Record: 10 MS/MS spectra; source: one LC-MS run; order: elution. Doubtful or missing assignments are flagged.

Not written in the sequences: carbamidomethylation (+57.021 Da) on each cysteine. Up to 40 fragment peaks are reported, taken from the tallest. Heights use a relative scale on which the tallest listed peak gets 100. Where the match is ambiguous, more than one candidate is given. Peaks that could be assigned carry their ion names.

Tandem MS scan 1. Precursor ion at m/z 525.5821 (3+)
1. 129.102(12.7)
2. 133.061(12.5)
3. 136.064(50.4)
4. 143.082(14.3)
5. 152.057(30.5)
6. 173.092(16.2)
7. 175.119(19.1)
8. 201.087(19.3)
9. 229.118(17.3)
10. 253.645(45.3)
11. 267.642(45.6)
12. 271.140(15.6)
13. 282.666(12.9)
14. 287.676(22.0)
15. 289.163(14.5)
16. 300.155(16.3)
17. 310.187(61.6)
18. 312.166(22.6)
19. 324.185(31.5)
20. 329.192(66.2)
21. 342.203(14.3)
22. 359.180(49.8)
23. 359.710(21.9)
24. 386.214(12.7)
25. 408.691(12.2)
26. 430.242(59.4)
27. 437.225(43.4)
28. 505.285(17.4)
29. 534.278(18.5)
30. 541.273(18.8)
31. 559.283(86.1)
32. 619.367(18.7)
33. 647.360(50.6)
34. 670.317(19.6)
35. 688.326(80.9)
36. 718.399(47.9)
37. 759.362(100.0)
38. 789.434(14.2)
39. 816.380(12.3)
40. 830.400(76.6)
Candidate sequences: no confident match

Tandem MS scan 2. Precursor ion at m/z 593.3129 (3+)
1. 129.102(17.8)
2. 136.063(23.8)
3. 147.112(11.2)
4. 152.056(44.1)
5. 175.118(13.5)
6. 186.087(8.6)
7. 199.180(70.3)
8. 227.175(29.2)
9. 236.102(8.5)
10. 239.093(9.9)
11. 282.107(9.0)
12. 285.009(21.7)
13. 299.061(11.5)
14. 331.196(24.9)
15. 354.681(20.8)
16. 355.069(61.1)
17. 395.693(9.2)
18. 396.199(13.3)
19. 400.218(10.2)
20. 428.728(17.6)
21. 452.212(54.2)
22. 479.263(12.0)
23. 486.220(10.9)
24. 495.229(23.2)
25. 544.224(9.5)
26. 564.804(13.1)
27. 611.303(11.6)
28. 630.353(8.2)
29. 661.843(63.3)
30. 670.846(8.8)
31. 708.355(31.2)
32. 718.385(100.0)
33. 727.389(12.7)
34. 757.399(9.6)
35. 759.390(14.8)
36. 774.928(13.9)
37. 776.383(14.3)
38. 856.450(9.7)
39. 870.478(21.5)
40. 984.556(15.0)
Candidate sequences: unknown

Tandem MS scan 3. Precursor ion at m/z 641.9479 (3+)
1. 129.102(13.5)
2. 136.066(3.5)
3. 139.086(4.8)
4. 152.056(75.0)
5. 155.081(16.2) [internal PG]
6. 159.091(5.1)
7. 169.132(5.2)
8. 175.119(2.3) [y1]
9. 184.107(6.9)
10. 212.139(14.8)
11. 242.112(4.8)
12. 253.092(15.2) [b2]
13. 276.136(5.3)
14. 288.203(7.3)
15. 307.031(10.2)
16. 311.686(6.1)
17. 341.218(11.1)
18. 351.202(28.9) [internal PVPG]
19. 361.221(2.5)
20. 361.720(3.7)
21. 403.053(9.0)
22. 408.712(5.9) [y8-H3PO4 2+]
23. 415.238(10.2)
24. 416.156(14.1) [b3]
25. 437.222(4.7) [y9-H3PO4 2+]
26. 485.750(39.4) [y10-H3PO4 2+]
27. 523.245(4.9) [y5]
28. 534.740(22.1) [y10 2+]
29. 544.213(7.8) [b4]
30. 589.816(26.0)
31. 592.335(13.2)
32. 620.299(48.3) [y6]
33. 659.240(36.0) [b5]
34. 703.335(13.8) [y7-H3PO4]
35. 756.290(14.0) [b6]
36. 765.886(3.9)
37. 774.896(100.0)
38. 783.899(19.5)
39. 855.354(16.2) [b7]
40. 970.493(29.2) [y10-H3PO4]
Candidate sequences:
  DHYQDPVPGIT(ph)PSSSSR as its M+1 isotope (confidence 0.90)

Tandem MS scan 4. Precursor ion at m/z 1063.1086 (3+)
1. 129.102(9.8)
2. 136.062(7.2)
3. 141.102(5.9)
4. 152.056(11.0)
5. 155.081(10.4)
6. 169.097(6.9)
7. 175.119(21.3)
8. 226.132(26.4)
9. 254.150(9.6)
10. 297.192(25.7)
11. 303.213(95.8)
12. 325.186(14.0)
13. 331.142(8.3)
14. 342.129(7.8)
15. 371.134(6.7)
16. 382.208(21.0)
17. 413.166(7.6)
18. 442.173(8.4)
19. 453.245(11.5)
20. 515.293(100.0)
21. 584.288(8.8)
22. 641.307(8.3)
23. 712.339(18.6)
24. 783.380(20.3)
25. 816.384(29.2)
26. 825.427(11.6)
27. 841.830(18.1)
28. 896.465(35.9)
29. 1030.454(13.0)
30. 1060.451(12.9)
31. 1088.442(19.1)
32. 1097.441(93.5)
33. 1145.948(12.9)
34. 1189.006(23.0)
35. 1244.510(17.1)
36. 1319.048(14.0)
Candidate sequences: no peptide assigned

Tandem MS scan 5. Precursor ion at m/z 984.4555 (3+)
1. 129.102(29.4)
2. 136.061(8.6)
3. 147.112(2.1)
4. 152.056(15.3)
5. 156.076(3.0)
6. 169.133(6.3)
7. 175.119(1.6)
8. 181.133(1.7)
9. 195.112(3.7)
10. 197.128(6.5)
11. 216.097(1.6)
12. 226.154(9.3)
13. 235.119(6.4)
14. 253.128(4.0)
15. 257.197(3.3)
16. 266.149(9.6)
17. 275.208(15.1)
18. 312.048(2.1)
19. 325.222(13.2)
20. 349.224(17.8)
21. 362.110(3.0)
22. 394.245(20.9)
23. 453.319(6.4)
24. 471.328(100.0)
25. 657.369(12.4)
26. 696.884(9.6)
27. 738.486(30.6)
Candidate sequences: unidentified

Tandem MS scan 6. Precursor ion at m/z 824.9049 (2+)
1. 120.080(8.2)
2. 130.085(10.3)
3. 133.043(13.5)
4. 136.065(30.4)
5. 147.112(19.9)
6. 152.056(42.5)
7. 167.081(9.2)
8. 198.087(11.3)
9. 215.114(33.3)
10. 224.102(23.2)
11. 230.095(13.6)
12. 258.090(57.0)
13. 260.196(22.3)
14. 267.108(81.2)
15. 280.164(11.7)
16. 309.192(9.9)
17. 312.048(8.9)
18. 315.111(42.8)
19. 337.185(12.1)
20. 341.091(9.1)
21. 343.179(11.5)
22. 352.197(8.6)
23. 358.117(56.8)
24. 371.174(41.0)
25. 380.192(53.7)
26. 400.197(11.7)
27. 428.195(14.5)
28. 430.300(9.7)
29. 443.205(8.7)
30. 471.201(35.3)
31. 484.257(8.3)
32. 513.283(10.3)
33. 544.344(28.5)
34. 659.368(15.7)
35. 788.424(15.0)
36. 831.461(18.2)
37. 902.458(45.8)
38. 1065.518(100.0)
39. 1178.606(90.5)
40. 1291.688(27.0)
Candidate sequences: none found

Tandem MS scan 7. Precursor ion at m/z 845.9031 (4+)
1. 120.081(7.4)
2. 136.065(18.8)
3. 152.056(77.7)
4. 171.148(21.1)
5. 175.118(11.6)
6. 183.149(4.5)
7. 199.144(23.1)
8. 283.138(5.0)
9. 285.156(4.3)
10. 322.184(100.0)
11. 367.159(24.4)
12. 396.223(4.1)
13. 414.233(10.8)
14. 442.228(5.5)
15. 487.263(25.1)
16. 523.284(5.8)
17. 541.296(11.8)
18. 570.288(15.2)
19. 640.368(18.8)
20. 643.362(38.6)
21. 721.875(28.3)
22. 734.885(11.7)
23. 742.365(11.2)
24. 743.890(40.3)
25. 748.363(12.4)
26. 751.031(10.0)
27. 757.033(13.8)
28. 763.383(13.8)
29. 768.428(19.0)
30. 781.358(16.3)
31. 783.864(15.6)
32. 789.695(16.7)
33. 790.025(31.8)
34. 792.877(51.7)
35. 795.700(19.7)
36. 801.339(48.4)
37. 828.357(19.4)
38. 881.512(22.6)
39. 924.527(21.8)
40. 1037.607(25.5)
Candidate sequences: unassigned

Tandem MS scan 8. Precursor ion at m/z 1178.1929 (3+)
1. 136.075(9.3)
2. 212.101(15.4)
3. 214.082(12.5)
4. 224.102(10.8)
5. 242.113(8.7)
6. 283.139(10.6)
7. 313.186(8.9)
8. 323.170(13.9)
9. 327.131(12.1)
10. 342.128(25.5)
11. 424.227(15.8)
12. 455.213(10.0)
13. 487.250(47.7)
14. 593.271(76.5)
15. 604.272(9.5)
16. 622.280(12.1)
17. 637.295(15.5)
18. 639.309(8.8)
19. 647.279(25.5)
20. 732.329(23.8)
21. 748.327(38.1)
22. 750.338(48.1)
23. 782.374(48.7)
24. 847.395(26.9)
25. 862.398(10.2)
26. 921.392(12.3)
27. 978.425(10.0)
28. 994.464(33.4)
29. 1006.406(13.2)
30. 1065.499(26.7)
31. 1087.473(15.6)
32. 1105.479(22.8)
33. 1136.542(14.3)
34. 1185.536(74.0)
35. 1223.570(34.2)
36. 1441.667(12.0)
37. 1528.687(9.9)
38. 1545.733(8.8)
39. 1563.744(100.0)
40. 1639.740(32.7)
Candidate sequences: no confident match

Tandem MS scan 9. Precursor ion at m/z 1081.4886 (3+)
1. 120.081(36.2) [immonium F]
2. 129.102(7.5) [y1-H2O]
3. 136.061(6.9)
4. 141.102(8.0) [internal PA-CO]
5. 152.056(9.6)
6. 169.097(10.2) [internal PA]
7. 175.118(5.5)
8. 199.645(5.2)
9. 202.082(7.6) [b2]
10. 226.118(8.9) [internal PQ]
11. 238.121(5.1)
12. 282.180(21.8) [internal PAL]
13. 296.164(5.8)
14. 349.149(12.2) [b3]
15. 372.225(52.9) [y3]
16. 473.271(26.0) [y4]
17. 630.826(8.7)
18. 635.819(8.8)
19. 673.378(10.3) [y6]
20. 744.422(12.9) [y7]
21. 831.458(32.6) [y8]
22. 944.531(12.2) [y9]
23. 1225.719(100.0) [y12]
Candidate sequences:
  NSFSFSDEKLNS(ph)PTDST(ph)PALLSATVTPQK (confidence 0.20)
  NSFSFS(ph)DEKLNS(ph)PTDSTPALLSATVTPQK (confidence 0.15)
  NSFSFSDEKLNS(ph)PTDS(ph)TPALLSATVTPQK (confidence 0.15)
  NSFS(ph)FSDEKLNS(ph)PTDSTPALLSATVTPQK (confidence 0.10)
  something else (confidence 0.40)

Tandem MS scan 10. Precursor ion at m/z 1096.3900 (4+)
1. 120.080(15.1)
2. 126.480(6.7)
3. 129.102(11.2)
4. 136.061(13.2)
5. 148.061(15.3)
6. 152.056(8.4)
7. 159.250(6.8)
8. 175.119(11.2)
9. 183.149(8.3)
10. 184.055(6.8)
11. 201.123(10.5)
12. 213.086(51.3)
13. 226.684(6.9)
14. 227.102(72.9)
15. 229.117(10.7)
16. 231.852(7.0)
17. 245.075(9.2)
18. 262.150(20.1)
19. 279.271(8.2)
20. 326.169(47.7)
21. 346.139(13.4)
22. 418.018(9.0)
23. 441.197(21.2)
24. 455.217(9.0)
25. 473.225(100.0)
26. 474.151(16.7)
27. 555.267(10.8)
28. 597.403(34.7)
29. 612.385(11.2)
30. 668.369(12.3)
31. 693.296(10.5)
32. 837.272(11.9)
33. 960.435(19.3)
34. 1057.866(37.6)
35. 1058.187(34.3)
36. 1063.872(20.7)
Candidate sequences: unassigned

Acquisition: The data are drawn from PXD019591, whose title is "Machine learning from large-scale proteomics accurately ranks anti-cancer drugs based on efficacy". Sample origin: Homo sapiens. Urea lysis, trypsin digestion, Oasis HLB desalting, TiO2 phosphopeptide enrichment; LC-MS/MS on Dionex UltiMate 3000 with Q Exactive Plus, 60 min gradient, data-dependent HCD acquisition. Sample conditions: material: cancer cell line. For digestion, trypsin was used. Instrument = Q Exactive Plus.